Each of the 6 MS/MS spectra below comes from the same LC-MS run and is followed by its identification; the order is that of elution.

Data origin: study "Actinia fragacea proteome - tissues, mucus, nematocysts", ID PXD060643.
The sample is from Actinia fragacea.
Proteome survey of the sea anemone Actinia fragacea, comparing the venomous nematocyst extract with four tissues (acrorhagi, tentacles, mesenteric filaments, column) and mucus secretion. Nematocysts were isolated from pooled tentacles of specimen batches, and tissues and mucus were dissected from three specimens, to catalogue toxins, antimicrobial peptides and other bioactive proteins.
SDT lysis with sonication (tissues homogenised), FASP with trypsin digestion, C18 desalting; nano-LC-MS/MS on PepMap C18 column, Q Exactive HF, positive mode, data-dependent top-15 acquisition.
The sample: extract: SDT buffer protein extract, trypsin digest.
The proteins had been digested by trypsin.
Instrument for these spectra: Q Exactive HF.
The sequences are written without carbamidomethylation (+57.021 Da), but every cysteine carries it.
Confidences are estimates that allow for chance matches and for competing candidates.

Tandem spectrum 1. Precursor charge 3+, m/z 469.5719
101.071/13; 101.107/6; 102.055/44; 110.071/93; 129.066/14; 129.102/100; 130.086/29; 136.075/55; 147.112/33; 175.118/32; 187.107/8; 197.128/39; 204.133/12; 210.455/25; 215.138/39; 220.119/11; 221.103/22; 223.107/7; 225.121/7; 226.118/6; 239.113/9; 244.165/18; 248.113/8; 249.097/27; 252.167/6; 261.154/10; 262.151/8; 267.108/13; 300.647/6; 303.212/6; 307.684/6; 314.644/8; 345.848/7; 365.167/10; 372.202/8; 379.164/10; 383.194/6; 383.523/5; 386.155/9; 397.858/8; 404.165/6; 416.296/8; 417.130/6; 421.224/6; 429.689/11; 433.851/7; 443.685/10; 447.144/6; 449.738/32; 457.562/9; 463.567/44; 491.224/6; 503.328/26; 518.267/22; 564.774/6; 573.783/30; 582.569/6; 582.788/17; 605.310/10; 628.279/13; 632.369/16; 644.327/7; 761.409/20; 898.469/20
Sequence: EIEHHEESIKR
P(correct): 0.99
Modifications: none; Precursor mass error: -0.8 ppm; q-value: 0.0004; Source protein: ATP synthase F1 subunit epsilon (LOC116298165, A0A6P8I3I4); Residues: 94-104; Order taken from the database: E1-I2
Identified fragments:
- 101.107: imm K
- 102.055: a1
- 110.071: imm H
- 175.118: y1
- 215.138: a2
- 225.121: b2-H2O
- 239.113: int(EH-CO)
- 249.097: int(EH-H2O)
- 252.167: y4^2
- 267.108: int(EH)
- 303.212: y2
- 307.684: y5-H2O^2
- 314.644: b5-H2O^2
- 345.848: y8^3
- 372.202: y6-H2O^2
- 379.164: b6-H2O^2
- 386.155: int(EHH-H2O)
- 404.165: int(EHH)
- 416.296: y3
- 443.685: b7-H2O^2
- 449.738: y7^2
- 463.567: prec-H2O^3
- 491.224: b4-H2O
- 503.328: y4
- 518.267: y8^2
- 573.783: y9-H2O^2
- 582.788: y9^2
- 628.279: b5-H2O
- 632.369: y5
- 761.409: y6
- 898.469: y7

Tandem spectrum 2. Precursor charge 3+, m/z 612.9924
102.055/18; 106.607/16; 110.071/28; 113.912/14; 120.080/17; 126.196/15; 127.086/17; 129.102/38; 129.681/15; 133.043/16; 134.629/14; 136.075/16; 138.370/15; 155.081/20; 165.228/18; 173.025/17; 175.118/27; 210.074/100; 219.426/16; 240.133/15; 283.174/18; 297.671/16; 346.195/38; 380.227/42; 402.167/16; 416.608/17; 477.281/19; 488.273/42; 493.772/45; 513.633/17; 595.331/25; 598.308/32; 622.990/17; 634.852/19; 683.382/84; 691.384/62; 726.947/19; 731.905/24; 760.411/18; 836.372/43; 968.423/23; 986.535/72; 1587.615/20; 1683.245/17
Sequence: ETSGPPPGKPPTPPPPQR
P(correct): 0.90
Modifications: none; Precursor mass error: +1.3 ppm; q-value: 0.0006; Source protein: Basic proline-rich protein-like (LOC116296730, A0A6P8I7J9); Residues: 434-451; Order taken from the database: E1-S3, P7-K9, P10-T12, P14-Q17
Identified fragments:
- 102.055: a1
- 175.118: y1
- 283.174: int(PGK)
- 297.671: y5^2
- 346.195: y6^2
- 380.227: int(PPGK)
- 477.281: int(PPPGK)
- 493.772: y9^2
- 634.852: y12^2
- 683.382: y13^2
- 691.384: y6
- 731.905: y14^2
- 760.411: y15^2
- 986.535: y9

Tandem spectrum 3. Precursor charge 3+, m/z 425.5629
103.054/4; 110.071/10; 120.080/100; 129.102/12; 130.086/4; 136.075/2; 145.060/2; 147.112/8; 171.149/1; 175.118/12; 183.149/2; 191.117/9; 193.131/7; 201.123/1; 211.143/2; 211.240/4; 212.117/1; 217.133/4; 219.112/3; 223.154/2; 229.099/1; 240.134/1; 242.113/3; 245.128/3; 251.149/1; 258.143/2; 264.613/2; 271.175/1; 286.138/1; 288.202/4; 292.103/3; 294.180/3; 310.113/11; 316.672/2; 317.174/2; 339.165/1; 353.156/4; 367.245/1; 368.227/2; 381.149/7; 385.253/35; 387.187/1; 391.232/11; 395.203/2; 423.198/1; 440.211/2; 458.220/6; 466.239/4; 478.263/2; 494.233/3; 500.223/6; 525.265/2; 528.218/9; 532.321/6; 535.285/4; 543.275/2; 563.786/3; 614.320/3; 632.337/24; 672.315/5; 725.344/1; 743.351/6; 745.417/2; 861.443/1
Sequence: DGIKEEAFPLR
P(correct): 0.99
Modifications: none; Precursor mass error: +0.2 ppm; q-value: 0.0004; Source protein: Proteasome subunit beta (LOC116289169, A0A6P8H9Q8); Residues: 216-226; Order taken from the database: D1-I3
Identified fragments:
- 120.080: imm F
- 145.060: a2
- 175.118: y1
- 183.149: int(PL-CO)
- 191.117: int(AF-CO)
- 193.131: y3^2
- 211.143: int(PL)
- 217.133: int(FP-CO)
- 219.112: int(AF)
- 245.128: int(FP)
- 258.143: a3
- 271.175: y2-NH3
- 286.138: b3
- 288.202: y2
- 367.245: y3-H2O
- 368.227: y3-NH3
- 385.253: y3
- 387.187: int(KEE)
- 458.220: int(KEEA)
- 525.265: b5-H2O
- 532.321: y4
- 543.275: b5
- 672.315: b6
- 725.344: b7-H2O
- 743.351: b7
- 861.443: y7

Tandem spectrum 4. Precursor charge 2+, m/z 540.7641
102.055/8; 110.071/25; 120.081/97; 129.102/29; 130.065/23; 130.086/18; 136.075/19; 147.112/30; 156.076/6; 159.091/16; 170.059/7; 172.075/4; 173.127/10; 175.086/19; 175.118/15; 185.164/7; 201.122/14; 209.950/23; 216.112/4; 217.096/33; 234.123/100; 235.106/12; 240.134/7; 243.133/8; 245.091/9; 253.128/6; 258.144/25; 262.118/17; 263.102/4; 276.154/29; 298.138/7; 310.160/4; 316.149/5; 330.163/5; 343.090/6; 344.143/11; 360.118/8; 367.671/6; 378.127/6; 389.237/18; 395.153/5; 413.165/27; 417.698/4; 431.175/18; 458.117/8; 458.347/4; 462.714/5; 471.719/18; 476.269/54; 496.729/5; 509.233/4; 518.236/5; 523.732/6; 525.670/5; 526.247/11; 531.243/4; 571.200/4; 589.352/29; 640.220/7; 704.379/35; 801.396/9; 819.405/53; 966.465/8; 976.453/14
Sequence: NFDDISIEK
P(correct): 0.99
Modifications: none; Precursor mass error: +0.1 ppm; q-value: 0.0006; Source protein: Major antigen-like (LOC116302485, A0A6P8ILG1); Residues: 2439-2447; Order taken from the database: none
Identified fragments:
- 102.055: imm E
- 120.081: imm F
- 129.102: y1-H2O
- 130.086: y1-NH3
- 147.112: y1
- 173.127: int(IS-CO)
- 201.122: int(IS)
- 234.123: a2
- 235.106: int(FD-CO)
- 243.133: int(IE)
- 245.091: b2-NH3
- 258.144: y2-H2O
- 262.118: b2
- 263.102: int(FD)
- 276.154: y2
- 298.138: int(DIS-H2O)
- 316.149: int(DIS)
- 330.163: int(SIE)
- 344.143: int(DDI)
- 360.118: b3-NH3
- 378.127: int(FDD)
- 389.237: y3
- 431.175: int(DDIS)
- 476.269: y4
- 589.352: y5
- 704.379: y6
- 801.396: y7-H2O
- 819.405: y7
- 966.465: y8

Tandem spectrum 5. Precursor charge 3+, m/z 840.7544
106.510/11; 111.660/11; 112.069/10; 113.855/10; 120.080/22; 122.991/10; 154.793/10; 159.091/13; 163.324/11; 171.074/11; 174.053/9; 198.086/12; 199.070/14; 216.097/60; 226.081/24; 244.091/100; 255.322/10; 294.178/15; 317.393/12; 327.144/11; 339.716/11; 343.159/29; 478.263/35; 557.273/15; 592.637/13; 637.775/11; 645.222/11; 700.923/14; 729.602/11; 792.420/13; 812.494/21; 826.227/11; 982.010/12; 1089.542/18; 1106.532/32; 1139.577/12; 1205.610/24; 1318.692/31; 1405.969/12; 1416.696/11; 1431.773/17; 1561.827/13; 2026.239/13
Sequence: NEVGSATTEAELLVNEAGEKPSFK
P(correct): 0.90
Modifications: none; Precursor mass error: +0.9 ppm; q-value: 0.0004; Source protein: Titin-like isoform X3 (LOC116288075, A0A6P8HDK5); Residues: 5308-5331; Order taken from the database: N1-E2, G4-E11, N15-A17, G18-K20, P21-S22, F23-K24
Identified fragments:
- 120.080: imm F
- 216.097: a2
- 226.081: b2-H2O
- 244.091: b2
- 294.178: y2
- 343.159: b3
- 478.263: y4
- 792.420: y7
- 1089.542: y21^2
- 1106.532: y10
- 1205.610: y11
- 1318.692: y12
- 1431.773: y13

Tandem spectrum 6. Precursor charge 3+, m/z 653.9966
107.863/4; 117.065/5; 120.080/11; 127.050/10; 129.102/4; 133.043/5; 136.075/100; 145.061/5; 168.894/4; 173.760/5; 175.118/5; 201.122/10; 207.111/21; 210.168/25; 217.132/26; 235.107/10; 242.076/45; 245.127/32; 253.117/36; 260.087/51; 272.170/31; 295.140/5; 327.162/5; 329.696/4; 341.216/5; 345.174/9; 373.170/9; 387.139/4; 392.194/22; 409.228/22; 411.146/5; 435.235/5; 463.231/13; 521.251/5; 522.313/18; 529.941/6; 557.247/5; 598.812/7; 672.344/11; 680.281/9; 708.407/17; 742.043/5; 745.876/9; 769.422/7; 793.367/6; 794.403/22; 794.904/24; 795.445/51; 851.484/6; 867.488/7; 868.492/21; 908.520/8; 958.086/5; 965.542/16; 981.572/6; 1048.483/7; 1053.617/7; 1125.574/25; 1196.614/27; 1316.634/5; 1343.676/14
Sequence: GSDLPFFACGISSVIHPR
P(correct): 0.99
Modifications: only the fixed ones; Precursor mass error: +0.4 ppm; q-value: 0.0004; Source protein: coproporphyrinogen oxidase (LOC116291989, A0A6P8HGW6); Residues: 150-167; Order taken from the database: G1-S2, S13-V14
Identified fragments:
- 117.065: a2
- 120.080: imm F
- 127.050: b2-H2O
- 133.043: imm C(cam)
- 145.061: b2
- 175.118: y1
- 201.122: int(IS)
- 217.132: int(PF-CO)
- 242.076: b3-H2O
- 245.127: int(PF)
- 260.087: b3
- 272.170: y2
- 295.140: int(FF)
- 345.174: a4
- 373.170: b4
- 392.194: int(PFF)
- 409.228: y3
- 463.231: int(PFFA)
- 522.313: y4
- 598.812: y11^2
- 672.344: y12^2
- 680.281: int(PFFACG)
- 708.407: y6
- 745.876: y13^2
- 794.403: y14^2
- 794.904: y14^2 M+1
- 795.445: y7
- 908.520: y8
- 965.542: y9
- 1125.574: y10
- 1196.614: y11
- 1343.676: y12